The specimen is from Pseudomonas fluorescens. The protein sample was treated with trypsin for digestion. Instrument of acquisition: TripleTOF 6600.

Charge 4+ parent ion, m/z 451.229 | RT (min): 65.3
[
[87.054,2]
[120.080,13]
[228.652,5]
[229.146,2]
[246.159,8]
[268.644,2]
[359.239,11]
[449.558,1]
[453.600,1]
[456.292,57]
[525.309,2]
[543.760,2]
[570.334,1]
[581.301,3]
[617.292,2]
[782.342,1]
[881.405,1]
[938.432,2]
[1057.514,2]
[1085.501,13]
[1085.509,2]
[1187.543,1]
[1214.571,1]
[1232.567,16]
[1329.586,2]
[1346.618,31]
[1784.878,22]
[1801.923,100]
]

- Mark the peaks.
  246.159: y2
359.239: y3
456.292: y4
228.652: y4(2+)
570.334: y5
782.342: b7
881.405: b8
938.432: b9
1085.501: b10
1232.567: b11
1346.618: b12
1329.586: b12-NH3
87.054: imm. N
120.080: imm. F

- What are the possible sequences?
  DGSHKEQVGFFNPIAR - high